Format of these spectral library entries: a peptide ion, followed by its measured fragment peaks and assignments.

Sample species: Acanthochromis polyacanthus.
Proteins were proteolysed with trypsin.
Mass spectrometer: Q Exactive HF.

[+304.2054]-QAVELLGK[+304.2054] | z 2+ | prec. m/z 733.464
101.0880, 2
105.8636, 2
122.0635, 2
139.0866, 22
141.0924, 5
141.1024, 18
143.1001, 38
145.1100, 32
147.1080, 25
149.1167, 22
157.0971, 7
160.0878, 2
161.1110, 13
162.0944, 3
163.1112, 2
165.1178, 8
166.1019, 3
184.0964, 2
188.1102, 7
188.1511, 2
201.1833, 100
203.1835, 10
205.1903, 38
218.1925, 3
219.1939, 66
221.1939, 9
223.2006, 26
233.0967, 2
286.1204, 4
290.1531, 3
304.2238, 2
305.2103, 27 = cleaved tag
344.1665, 2
390.2993, 2
404.2781, 6
405.2750, 6 = a1
406.9223, 2
418.2940, 22
433.2699, 47 = b1
434.2677, 10
451.3164, 27 = y1
476.3148, 3 = a2
504.3045, 22 = b2
508.3391, 23 = y2
562.3454, 3
575.3824, 3 = a3
603.3749, 19 = b3
621.4158, 11 = y3
678.4387, 3
731.4184, 3
790.4542, 3
845.5086, 18 = b5
863.5485, 4 = y5
904.4980, 3
958.5817, 10 = b6
962.6151, 6 = y6
1015.5936, 7 = b7
1017.5906, 3
1032.6201, 6
1033.6378, 11 = y7
1034.6547, 3
1050.6085, 3
1143.6888, 2
1144.6844, 3
1160.6797, 3
1161.7137, 25
1247.7130, 7
1303.7883, 2
1321.8287, 2
Assignment confidence: 99%

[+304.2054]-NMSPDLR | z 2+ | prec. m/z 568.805
104.0532, 1 = M immonium
112.0868, 4 = R-NH3 immonium
139.0865, 4
141.0918, 1
141.1022, 4
143.0995, 9
145.1092, 6
147.1077, 6
149.1162, 2
156.1129, 5
157.0966, 1
157.1088, 2 = y1-H2O
158.0921, 6 = y1-NH3
160.0876, 5
161.1102, 4
162.0946, 2
163.0976, 6
165.1174, 4
166.1022, 2
175.1191, 30 = y1
198.1244, 2
201.1833, 18
203.1828, 2
205.1897, 6
212.9685, 2
213.0872, 4 = int PD
219.1939, 11
223.2008, 2
226.1183, 10
229.1565, 2
253.1644, 2
260.5291, 1
271.1757, 9 = y2-NH3
288.2030, 100 = y2
300.1184, 1 = int SPD
304.1618, 2
305.2086, 4 = cleaved tag
419.2529, 27 = b1
451.3125, 4
483.2526, 2 = y4-NH3
504.3401, 5
522.2983, 1 = a2
532.3398, 13
550.2883, 7 = b2
587.3035, 1 = y5
609.3254, 2 = a3
636.3990, 1
637.3212, 5 = b3
718.3528, 2 = y6
723.4341, 2
757.4421, 5
815.3803, 1
832.3987, 17
849.4077, 11 = b5
948.5275, 1
962.4784, 2 = b6
992.4897, 4
996.5078, 2
Assignment confidence: 95%

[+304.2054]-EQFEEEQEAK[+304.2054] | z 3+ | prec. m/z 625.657
101.0714, 18 = Q immonium
102.0554, 55 = E immonium
129.0660, 17
129.1020, 5
130.0495, 7
136.0756, 8
139.0865, 15
141.0907, 9
141.1036, 15
143.0999, 41
145.1098, 37
147.1080, 28
149.1167, 18
157.0967, 8
159.1044, 8
160.0879, 22
161.1106, 19
162.0942, 10
162.1132, 24
163.0979, 28
165.1174, 9
166.1016, 10
175.1192, 35
187.1256, 4
188.1111, 7
188.1515, 4
195.0752, 6
201.1833, 100
203.1838, 15
205.1902, 24
213.0873, 9
215.1201, 6
219.1938, 90
221.1943, 13
223.0709, 4
223.2010, 20
231.0958, 4
233.1310, 7
240.0980, 29
241.0814, 44
249.1229, 6
258.1077, 22
259.0902, 21
277.1186, 14
304.1674, 6
305.2109, 31 = cleaved tag
338.1817, 19
351.1300, 5
352.1139, 12
362.2319, 4
369.1398, 8
370.1254, 7
373.2546, 7
376.2434, 9
390.2954, 5
406.1612, 5 = int FEE
406.2578, 5 = a1
415.1997, 4
418.2955, 21
419.2503, 5
433.2652, 3
434.2547, 59 = b1
450.3166, 4
451.3185, 85 = y1
488.2785, 5
489.2687, 5
489.3323, 5
521.3504, 5
522.3546, 71 = y2
533.3090, 5
534.3124, 9
548.3702, 7
562.3131, 66 = b2
605.3883, 4
633.3886, 9 = y3-H2O
651.3961, 26 = y3
681.3822, 12 = a3
709.3820, 36 = b3
736.4597, 4
762.4266, 14 = y4-NH3
764.4535, 14
779.4472, 5
810.4286, 6 = a4
835.4975, 11
838.4249, 37 = b4
877.4277, 4
912.4579, 6
939.4734, 8 = a5
944.4788, 4
945.4579, 23
948.5878, 32
967.4667, 35 = b5
1034.5927, 5
1096.5142, 15 = b6
1097.5015, 7
1104.6453, 5
1105.5699, 6
1108.6702, 6
1109.5685, 5
1214.7660, 12
Assignment confidence: 99%

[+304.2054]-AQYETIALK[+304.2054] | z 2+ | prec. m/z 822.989
101.0882, 3
105.0951, 2
128.0709, 3
129.1028, 2
136.0758, 5 = Y immonium
139.0866, 19
141.0929, 5
141.1026, 20
143.1000, 32
145.1100, 34
147.1079, 31
149.1166, 20
157.0972, 5
159.1035, 4
160.0878, 4
161.1107, 14
162.0950, 4
163.0985, 5
165.1176, 8
169.1331, 4
175.1190, 11
184.0975, 2
188.1104, 6
188.1513, 2
197.1293, 3
201.1832, 95
203.1837, 17
205.1905, 34
219.1938, 64
221.1945, 13
223.2009, 25
233.1322, 3
251.1426, 3
255.1450, 9
265.1405, 3
272.1717, 12
305.2103, 28 = cleaved tag
326.1714, 7
348.2523, 12 = a1
371.2398, 27
374.2312, 5
375.2447, 5
376.2476, 100 = b1
392.2405, 5
418.2935, 4
434.2526, 6
451.3160, 49 = y1
473.2969, 5
476.3178, 4
486.2678, 14
504.3053, 18 = b2
505.3014, 4
506.2888, 3
564.3990, 10 = y2
572.3676, 4
614.3846, 7
621.3144, 7
635.4363, 13 = y3
639.3730, 4 = a3
667.3705, 8 = b3
701.4145, 6
735.3630, 3
748.5204, 3 = y4
796.4099, 11 = b4
814.5058, 4
830.4554, 6
849.5707, 5 = y5
853.4407, 2
879.4490, 7 = b5-H2O
897.4582, 11 = b5
898.4443, 6
964.5069, 3
978.6127, 3 = y6
992.5374, 6 = b6-H2O
1010.5461, 8 = b6
1025.4700, 8
1050.5300, 2
1072.5780, 3
1081.5769, 11 = b7
1141.7056, 4
1160.5159, 3
1193.6689, 3
1194.6664, 7 = b8
1210.7360, 2
1211.7086, 4
1212.6908, 3
1268.7067, 13
1275.5302, 5
1321.7578, 3
1339.7611, 19
1340.7688, 26
1341.5485, 6
1342.5736, 4
1425.7859, 4
1426.8068, 5
1427.7782, 3
1499.8676, 3
1500.8843, 4
1501.8430, 3
1503.8848, 3
Assignment confidence: 99%

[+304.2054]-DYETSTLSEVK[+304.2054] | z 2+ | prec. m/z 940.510
101.0714, 5
101.0885, 2
102.0555, 2 = E immonium
129.1025, 3
139.0867, 16
141.0929, 7
141.1033, 18
143.1002, 30
145.1100, 28
147.1079, 26
149.1166, 18
157.0973, 6
159.1042, 2
161.1109, 10
163.0981, 4
165.1177, 7
169.0973, 3
169.1335, 2
175.1195, 3
187.1267, 3
188.1109, 7
188.1516, 2
199.1084, 3
201.0874, 2
201.1833, 100
203.1838, 15
205.1903, 29
215.1206, 2
219.1937, 66
221.1940, 12
223.2009, 19
226.1188, 13
227.1014, 7
233.1324, 6
251.1424, 9
298.1382, 7
305.2103, 19 = cleaved tag
309.1579, 3
312.1559, 2
322.2397, 5
327.1674, 4
416.2244, 7
419.2455, 3
420.2378, 87 = b1
434.2555, 4
451.3165, 64 = y1
530.2712, 3
548.2773, 3
548.3715, 7
550.3845, 18 = y2
552.3679, 7
555.3094, 7 = a2
583.2999, 16 = b2
643.3563, 5
663.3940, 2
679.4303, 5 = y3
684.3497, 5 = a3
712.3442, 26 = b3
714.3802, 4
722.3568, 5
750.3961, 4
766.4618, 13 = y4
777.4747, 6
785.4130, 6
795.3849, 5 = b4-H2O
813.3915, 11 = b4
879.5505, 6 = y5
882.4103, 6 = b5-H2O
900.4241, 8 = b5
922.5312, 4
931.5016, 4 = precursor-H2O^2
957.4418, 2
965.4513, 3
976.4897, 5
980.5989, 4 = y6
983.4573, 12 = b6-H2O
1001.4687, 10 = b6
1067.6223, 4 = y7
1070.5468, 2
1096.5491, 7 = b7-H2O
1114.5516, 11 = b7
1143.5636, 4
1157.5831, 3
1168.6769, 6 = y8
1183.5708, 5 = b8-H2O
1201.5952, 5 = b8
1297.7217, 2 = y9
1312.6270, 7 = b9-H2O
1330.6240, 9 = b9
1339.6444, 4
1429.6760, 7 = b10
1430.7062, 6
1460.7809, 6 = y10
1461.7904, 6 = y10 iso1
1557.7878, 3
1558.8008, 4
1575.8152, 24
1661.8296, 7
1735.9119, 3
1736.9161, 4
Assignment confidence: 99%